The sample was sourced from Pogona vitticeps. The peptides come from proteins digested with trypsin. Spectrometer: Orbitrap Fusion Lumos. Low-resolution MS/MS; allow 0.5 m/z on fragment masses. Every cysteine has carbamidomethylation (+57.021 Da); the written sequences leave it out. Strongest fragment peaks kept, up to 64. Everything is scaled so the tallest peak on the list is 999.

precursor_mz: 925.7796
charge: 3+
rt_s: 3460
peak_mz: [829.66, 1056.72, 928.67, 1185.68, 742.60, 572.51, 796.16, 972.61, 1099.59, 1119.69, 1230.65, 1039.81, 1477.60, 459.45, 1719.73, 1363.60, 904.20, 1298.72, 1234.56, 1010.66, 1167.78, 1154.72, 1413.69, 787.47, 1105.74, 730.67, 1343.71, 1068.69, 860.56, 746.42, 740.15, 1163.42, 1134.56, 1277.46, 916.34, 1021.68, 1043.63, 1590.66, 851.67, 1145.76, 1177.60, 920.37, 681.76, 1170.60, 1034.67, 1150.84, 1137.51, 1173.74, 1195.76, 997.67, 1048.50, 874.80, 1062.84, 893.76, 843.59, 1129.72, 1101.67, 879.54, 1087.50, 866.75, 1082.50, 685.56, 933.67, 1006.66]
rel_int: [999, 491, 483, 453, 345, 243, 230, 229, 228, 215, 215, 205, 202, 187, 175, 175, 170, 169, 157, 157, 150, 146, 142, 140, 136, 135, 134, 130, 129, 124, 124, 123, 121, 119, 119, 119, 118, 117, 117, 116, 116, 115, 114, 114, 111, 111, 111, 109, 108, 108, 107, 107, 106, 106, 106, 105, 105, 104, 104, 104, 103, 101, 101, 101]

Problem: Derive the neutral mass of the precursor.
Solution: 2774.317 Da, the result of (m/z minus 1.00728) times 3.

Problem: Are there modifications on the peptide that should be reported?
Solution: Yes, list oxidation on M10.

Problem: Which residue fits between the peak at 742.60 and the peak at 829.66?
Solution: Gap 87.06: serine (S), residue mass 87.03.

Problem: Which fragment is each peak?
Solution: 459.45 [y4], 572.51 [y5], 685.56 [y6], 742.60 [y7], 829.66 [y8], 928.67 [y9], 1056.72 [y10], 1185.68 [y11], 1298.72 [y12], 1173.74 [y21++], 843.59 [b8], 972.61 [b9], 1119.69 [b10], 1234.56 [b11], 1363.60 [b12], 1477.60 [b13], 1590.66 [b14], 796.16 [b14++], 1719.73 [b15], 860.56 [b15++], 1167.78 [y11-H2O], 851.67 [b15-H2O++]

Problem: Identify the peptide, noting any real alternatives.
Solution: VTNDAREGEM[Oxidation]DENLEQVSGIIGNLR
Probability correct: 99%

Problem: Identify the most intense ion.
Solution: m/z: 829.66 | Ion: y8 | Description: the last 8 residues (SGIIGNLR), charge 1+

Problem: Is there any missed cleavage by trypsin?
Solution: The count is 1, after R6.

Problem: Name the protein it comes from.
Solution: Multifunctional fusion protein (SNAP25, A0A6J0UT97), residues 137 to 161.

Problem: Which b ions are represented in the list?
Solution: b8, b9, b10, b11, b12, b13, b14 and b15.